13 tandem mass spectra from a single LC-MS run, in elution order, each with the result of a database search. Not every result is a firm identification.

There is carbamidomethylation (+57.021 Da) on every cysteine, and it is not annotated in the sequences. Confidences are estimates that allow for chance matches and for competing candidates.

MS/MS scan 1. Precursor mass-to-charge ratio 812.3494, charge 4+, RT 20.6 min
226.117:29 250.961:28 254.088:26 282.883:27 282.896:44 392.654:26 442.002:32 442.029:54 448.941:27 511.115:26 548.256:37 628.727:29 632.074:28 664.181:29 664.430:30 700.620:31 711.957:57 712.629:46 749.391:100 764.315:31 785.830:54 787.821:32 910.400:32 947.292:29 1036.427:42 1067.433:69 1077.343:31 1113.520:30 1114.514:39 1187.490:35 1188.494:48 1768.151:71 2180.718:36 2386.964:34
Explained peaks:
  1187.490 y12
  1067.433 y20²⁺
  711.957 y20³⁺
  1113.520 b10
  548.256 b10-H2O²⁺
  1114.514 b10 M+1
  1188.494 y12 M+1
Candidate: KQPEAEQQSSPQEQSM[+15.9949]ETSSGADGGHDQEK (tentative)

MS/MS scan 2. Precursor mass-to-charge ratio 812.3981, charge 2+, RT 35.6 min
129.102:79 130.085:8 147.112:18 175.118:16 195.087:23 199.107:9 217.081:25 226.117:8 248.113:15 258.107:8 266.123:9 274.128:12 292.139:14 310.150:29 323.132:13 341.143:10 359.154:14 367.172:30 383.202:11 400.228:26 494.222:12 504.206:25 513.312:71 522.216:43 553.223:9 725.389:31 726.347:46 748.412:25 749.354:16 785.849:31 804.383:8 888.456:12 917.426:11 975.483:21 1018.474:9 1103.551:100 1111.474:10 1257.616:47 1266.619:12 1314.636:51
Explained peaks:
  175.118 y1
  400.228 y3
  513.312 y4
  725.389 y6
  888.456 y7
  975.483 y8
  1103.551 y9
  1257.616 y11
  1314.636 y12
  726.347 y13²⁺
  310.150 b3
  367.172 b4
  1111.474 b11
  383.202 y3-NH3
  292.139 b3-H2O
  195.087 int. HG
  226.117 int. PQ
Candidate: ATHGPGQSYPDLPQR (confident)
Error: +0.9 ppm
Cleavages seen: 10 of 14
Source protein: B30.2/SPRY domain-containing protein (LOC115570627, A0A671Y2X0)
Protein's organism: Sparus aurata

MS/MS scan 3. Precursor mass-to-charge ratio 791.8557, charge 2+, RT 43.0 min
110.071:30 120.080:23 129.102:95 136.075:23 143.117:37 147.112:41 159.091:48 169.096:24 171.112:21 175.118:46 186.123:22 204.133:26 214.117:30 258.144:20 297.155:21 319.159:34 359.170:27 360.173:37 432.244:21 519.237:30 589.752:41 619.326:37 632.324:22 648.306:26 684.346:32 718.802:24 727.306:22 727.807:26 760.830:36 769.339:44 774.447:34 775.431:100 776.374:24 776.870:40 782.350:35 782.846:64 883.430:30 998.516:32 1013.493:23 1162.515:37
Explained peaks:
  147.112 y1
  684.346 b6
  1162.515 b10
  718.802 b12²⁺
  129.102 y1-H2O
  782.846 precursor-H2O²⁺
  136.075 Y immonium
Candidate: RPAMLDYEADCNK (fairly confident)
Error: +3.3 ppm
Cleavages seen: 3 of 12
Source protein: Ubiquitin carboxyl-terminal hydrolase 7 (USP7, A0A671XK44)
Protein's organism: Sparus aurata

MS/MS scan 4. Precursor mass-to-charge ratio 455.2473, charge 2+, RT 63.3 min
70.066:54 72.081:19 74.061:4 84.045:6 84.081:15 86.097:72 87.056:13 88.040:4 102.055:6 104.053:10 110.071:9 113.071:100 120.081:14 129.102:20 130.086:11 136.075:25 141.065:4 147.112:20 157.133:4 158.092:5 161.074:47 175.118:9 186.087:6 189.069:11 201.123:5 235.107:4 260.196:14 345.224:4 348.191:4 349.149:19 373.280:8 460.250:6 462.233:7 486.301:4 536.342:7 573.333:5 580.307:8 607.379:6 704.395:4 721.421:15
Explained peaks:
  147.112 y1
  260.196 y2
  373.280 y3
  536.342 y4
  607.379 y5
  721.421 y6
  189.069 b2
  129.102 y1-H2O
  130.086 y1-NH3
  704.395 y6-NH3
  161.074 a2
  158.092 int. NA-CO
  186.087 int. NA
  235.107 int. AY
  348.191 int. AYL
  349.149 int. NAY
  462.233 int. NAYL
  84.081 K-NH3 immonium
  86.097 L/I immonium
  87.056 N immonium
  104.053 M immonium
  136.075 Y immonium
Candidate: GMNAYLLK (confident)
Error: +1.2 ppm
Cleavages seen: 6 of 7
Source protein: Aminopeptidase (NPEPPS, A0A671TTU8)
Protein's organism: Sparus aurata

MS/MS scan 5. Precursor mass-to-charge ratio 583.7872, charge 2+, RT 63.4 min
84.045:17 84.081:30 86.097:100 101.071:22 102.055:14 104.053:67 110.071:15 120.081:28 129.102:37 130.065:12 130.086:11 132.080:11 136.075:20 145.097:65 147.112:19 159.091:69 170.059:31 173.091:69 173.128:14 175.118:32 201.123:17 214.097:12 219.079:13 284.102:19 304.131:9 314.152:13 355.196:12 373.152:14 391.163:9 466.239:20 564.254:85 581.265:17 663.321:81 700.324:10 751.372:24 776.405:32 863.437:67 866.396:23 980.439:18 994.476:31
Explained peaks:
  175.118 y1
  564.254 y5
  663.321 y6
  776.405 y7
  863.437 y8
  994.476 y9
  173.091 b2
  304.131 b3
  391.163 b4
  373.152 b4-H2O
  145.097 a2
  173.128 int. SL-CO
  201.123 int. SL
  219.079 int. MS
  86.097 L/I immonium
  104.053 M immonium
Candidate: TAMSLVGNMSR (confident)
Error: +1.3 ppm
Cleavages seen: 6 of 10
Source protein: Plakophilin 1 (PKP1, A0A671YI06)
Protein's organism: Sparus aurata
Probably mixed in: WNDGLDQYR (2+, m/z 583.77): y3 466.239, y4 581.265, y6 751.372, y7 866.396, y8 980.439

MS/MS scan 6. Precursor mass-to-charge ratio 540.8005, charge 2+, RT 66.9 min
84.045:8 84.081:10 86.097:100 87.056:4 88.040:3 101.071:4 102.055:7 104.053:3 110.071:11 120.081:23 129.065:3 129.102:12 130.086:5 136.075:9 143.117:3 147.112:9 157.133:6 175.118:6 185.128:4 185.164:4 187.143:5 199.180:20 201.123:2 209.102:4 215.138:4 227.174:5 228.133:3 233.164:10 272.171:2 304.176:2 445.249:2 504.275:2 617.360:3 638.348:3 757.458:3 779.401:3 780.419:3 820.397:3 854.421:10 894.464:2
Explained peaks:
  147.112 y1
  638.348 y6
  854.421 y8
  227.174 b2
  129.102 y1-H2O
  130.086 y1-NH3
  199.180 a2
  187.143 int. IT-CO
  215.138 int. IT
  84.081 K-NH3 immonium
  86.097 L/I immonium
  88.040 D immonium
  120.081 F immonium
Candidate: IITDFSASVK (fairly confident)
Error: +0.2 ppm
Cleavages seen: 3 of 9
Source protein: GMP synthase [glutamine-hydrolyzing] (GMPS, A0A671YCN0)
Protein's organism: Sparus aurata

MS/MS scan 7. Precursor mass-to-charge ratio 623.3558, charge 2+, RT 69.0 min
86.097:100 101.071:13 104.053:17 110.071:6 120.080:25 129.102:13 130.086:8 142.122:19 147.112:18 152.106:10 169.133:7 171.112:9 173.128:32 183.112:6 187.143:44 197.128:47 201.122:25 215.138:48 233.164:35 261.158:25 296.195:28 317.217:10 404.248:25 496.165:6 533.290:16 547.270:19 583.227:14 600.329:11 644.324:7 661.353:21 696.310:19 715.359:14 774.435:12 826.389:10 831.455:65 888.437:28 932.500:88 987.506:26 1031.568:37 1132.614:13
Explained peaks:
  147.112 y1
  317.217 y3
  404.248 y4
  533.290 y5
  661.353 y6
  774.435 y7
  831.455 y8
  932.500 y9
  1031.568 y10
  1132.614 y11
  215.138 b2
  129.102 y1-H2O
  130.086 y1-NH3
  644.324 y6-NH3
  197.128 b2-H2O
  296.195 b3-H2O
  187.143 a2
  171.112 int. GL
  173.128 int. TV-CO
  183.112 int. TV-H2O
  201.122 int. TV
  86.097 L/I immonium
  101.071 Q immonium
Candidate: LTVTGLQESGLK (confident)
Error: -0.5 ppm
Cleavages seen: 10 of 11
Source protein: Filamin B (FLNB, A0A671XTP3)
Protein's organism: Sparus aurata

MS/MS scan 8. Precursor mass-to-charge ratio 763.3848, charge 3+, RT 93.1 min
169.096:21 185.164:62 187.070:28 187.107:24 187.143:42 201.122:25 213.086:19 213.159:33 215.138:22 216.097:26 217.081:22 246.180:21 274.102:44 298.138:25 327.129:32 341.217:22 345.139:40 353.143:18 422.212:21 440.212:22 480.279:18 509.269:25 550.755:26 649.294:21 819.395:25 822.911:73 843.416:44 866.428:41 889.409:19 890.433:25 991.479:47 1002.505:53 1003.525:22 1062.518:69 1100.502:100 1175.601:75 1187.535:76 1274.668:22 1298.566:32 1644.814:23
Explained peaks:
  480.279 y4
  819.395 y7
  890.433 y8
  991.479 y9
  1062.518 y10
  1175.601 y11
  1274.668 y12
  1644.814 y16
  822.911 y16²⁺
  866.428 y17²⁺
  187.107 b2
  169.096 b2-H2O
  298.138 b3-H2O
  274.102 int. SEG
  345.139 int. SEGA
Candidate: VSEGALSPDGTVLATASHDGYIK (fairly confident)
Error: -0.3 ppm
Cleavages seen: 10 of 22
Source protein: Enhancer of mRNA-decapping protein 4 (EDC4, A0A671V9L7)
Protein's organism: Sparus aurata

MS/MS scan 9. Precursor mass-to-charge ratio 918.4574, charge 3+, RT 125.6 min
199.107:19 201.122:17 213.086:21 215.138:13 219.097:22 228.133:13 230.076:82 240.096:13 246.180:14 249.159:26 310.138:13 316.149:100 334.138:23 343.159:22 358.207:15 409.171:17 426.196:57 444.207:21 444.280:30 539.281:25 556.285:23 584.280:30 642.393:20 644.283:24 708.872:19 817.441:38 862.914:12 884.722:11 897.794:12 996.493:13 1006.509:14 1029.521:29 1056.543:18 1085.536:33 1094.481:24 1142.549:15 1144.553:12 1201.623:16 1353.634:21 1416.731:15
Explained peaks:
  246.180 y2
  444.280 y4
  817.441 y7
  1029.521 y9
  1144.553 y10
  1085.536 y19²⁺
  334.138 b3
  584.280 b5
  996.493 b9
  1353.634 b12
  862.914 b15²⁺
  539.281 b10-H2O²⁺
  556.285 a5
  310.138 int. PDP
Candidate: AFDLHPPFAVEEQKDPDPEFPTVK (fairly confident)
Error: +4.3 ppm
Cleavages seen: 9 of 23
Source protein: Phosphoglucomutase 2 (PGM2, A0A671TY70)
Protein's organism: Sparus aurata

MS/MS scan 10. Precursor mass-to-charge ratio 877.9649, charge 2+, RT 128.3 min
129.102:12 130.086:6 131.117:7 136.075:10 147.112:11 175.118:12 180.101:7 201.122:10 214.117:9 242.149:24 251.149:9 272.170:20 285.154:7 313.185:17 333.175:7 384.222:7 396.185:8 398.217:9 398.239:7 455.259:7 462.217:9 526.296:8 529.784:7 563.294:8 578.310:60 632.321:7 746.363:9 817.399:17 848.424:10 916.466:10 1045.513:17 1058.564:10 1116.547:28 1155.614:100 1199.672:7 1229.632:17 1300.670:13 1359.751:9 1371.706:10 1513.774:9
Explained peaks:
  147.112 y1
  333.175 y3
  462.217 y4
  632.321 y6
  746.363 y7
  817.399 y8
  916.466 y9
  1045.513 y10
  1116.547 y11
  1229.632 y12
  1300.670 y13
  1371.706 y14
  1513.774 y16
  242.149 b2
  313.185 b3
  384.222 b4
  455.259 b5
  526.296 b6
  129.102 y1-H2O
  130.086 y1-NH3
  214.117 int. AAA
  285.154 int. VAN
Candidate: LQAAAALAEVANGIEGEK (confident)
Error: -3.3 ppm
Cleavages seen: 14 of 17
Source protein: Host cell factor 1 (hcfc1a, A0A671W5X0)
Protein's organism: Sparus aurata
Probably mixed in: GDEEGIPPIAVDMSGLR (2+, m/z 878.43): y1 175.118, y5 563.294, y8 848.424, y10 1058.564, y11 1155.614

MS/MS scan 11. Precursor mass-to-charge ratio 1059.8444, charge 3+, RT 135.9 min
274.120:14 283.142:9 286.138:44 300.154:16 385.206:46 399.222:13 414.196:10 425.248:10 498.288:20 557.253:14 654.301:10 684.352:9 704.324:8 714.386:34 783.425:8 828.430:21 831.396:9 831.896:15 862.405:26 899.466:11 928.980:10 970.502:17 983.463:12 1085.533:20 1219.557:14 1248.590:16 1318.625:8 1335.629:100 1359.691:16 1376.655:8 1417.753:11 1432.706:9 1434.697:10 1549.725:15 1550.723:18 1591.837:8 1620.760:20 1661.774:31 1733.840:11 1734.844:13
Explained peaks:
  714.386 y6
  828.430 y7
  899.466 y8
  970.502 y9
  1085.533 y10
  1248.590 y11
  1376.655 y12
  1661.774 y15
  831.396 y15²⁺
  274.120 b3
  286.138 int. EGV
  399.222 int. IPST
  414.196 int. EGVQ
  831.896 y15²⁺ M+1
Candidate: AAMFPETLEEGVQIPSTQYDAANPTNVQR (fairly confident)
Error: +0.9 ppm
Cleavages seen: 9 of 28
Source protein: Catenin (cadherin-associated protein), beta 1 (CTNNB1, A0A671X4Y6)
Protein's organism: Sparus aurata

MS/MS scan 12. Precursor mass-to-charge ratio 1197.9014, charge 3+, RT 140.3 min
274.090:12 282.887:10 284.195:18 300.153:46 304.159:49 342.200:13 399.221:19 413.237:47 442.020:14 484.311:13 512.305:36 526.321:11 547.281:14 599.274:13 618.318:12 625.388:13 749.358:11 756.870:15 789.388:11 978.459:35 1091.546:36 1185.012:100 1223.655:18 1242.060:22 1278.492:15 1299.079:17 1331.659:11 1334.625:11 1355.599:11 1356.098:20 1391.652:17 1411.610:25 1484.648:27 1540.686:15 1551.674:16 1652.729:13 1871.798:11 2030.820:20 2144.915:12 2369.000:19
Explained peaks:
  304.159 y2
  547.281 y4
  618.318 y5
  749.358 y6
  978.459 y9
  1091.546 y10
  1334.625 y13
  1391.652 y14
  1551.674 y15
  1652.729 y16
  2030.820 y19
  2369.000 y23
  1185.012 y23²⁺
  1355.599 y26²⁺
  1540.686 y29²⁺
  284.195 b3
  413.237 b4
  512.305 b5
  625.388 b6
  1223.655 b11
  484.311 a5
  300.153 int. VAE
  342.200 int. EVL
  399.221 int. VAEV
  1356.098 y26²⁺ M+1
Candidate: IVAEVLEQNNLPGAICSMTCGGADIGTAMAKDER (confident)
Error: -0.4 ppm
Cleavages seen: 17 of 33
Source protein: aldehyde dehydrogenase (NAD(+)) (ALDH7A1, A0A671URL5)
Protein's organism: Sparus aurata

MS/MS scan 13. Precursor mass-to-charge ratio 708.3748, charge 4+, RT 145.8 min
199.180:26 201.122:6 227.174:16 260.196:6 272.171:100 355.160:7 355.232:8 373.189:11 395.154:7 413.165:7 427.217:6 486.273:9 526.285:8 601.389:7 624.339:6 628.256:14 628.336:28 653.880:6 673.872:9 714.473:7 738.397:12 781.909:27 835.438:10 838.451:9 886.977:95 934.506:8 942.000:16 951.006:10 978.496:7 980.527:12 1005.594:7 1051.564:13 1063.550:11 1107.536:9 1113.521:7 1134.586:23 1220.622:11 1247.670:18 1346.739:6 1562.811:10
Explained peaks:
  272.171 y2
  373.189 b3
  486.273 b4
  1113.521 b10
  1051.564 y20-NH3²⁺
  1220.622 y23-H2O²⁺
  355.160 int. PEQ
  628.256 int. PEQSAD
Candidate: QMLLPEQSADLLLEAQAATGHIIDPR (tentative)

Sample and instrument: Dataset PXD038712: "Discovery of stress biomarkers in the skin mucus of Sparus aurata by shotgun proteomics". The analysed material came from Sparus aurata. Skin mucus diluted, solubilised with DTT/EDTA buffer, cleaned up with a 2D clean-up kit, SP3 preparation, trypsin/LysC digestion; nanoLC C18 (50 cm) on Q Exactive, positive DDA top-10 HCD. Conditions of this sample: material: skin mucus; treatment: hypoxia. enzyme=trypsin. Spectra were acquired on Q Exactive.